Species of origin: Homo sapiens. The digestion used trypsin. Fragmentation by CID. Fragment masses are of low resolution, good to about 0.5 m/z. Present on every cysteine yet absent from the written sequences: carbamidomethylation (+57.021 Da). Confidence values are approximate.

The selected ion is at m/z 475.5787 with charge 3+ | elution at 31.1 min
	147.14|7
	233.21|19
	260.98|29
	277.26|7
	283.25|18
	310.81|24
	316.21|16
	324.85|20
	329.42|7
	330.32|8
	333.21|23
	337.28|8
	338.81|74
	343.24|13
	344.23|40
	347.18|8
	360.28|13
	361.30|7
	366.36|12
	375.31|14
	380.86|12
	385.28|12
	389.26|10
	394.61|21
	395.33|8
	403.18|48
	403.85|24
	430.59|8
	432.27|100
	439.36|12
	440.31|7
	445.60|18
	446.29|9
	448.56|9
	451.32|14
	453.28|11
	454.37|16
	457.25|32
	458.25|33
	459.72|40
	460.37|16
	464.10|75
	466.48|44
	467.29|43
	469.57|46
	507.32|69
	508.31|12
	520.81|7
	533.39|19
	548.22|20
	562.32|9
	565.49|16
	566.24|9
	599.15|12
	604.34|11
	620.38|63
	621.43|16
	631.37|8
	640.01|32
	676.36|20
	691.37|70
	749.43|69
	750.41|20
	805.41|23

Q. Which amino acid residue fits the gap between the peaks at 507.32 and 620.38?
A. The observed gap, 113.06, agrees with the residue mass of leucine or isoleucine (L/I), 113.08.

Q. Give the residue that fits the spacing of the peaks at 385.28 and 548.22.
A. Spacing 162.94 -> tyrosine (Y), residue mass 163.06.

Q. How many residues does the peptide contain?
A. Number of residues: 11.

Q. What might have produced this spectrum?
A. LRDYQELM(ox)NVK
Assignment confidence: 0.99
Could also be: none found

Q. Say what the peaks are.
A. {"y1": 147.14, "y3": 360.28, "y4": 507.32, "y5": 620.38, "y5^2": 310.81, "y6": 749.43, "y6^2": 375.31, "y7^2": 439.36, "y8^2": 520.81, "b3": 385.28, "b4": 548.22, "b5": 676.36, "b5^2": 338.81, "b6": 805.41, "b6^2": 403.18, "b7^2": 459.72, "b8^2": 533.39, "b10^2": 640.01, "y3-NH3": 343.24, "p-H2O^3": 469.57, "y4+i": 508.31, "y5+i": 621.43, "y6+i": 750.41}

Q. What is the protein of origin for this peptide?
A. Keratin, type II cytoskeletal 79 (KRT79, Q5XKE5), residues 426 to 436; the same sequence is also encoded elsewhere (other genes: 3).